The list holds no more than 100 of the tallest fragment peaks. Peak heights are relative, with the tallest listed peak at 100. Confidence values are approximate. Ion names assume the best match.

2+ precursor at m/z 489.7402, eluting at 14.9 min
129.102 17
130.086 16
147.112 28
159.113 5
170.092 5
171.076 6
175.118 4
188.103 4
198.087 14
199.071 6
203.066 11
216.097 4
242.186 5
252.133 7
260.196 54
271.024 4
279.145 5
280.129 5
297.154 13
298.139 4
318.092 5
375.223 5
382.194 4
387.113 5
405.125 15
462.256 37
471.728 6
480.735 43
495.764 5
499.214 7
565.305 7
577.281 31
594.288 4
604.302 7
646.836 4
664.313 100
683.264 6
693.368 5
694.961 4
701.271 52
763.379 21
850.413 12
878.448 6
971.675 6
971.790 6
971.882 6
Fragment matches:
- 664.313: y6
- 260.196: y2
- 701.271: b7-H2O
- 480.735: precursor-H2O++
- 462.256: y4
- 577.281: y5
- 147.112: y1
- 763.379: y7
- 129.102: y1-H2O
- 130.086: y1-NH3
- 405.125: int(SDSD)
- 198.087: b2-H2O
- 297.154: b3-H2O
- 850.413: y8
- 203.066: int(SD)
- 499.214: b5-H2O
- 199.071: b2-NH3
- 318.092: int(DSD)
- 242.186: y2-H2O
- 375.223: y3
- 188.103: a2
- 216.097: b2
- 298.139: b3-NH3
- 382.194: y7++
Rank 1: QSVSDSDLK (99%)
Chemical formula: C39H67N11O18 | Monoisotopic mass: 977.4666 Da | Matched intensity: 81% | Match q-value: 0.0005 | Observed mass: 977.466 Da | Stretches of unproven order: none

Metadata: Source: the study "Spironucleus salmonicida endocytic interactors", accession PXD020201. The biological source of the sample is Spironucleus salmonicida. Digestion protease: trypsin. The data come from Orbitrap Fusion Lumos.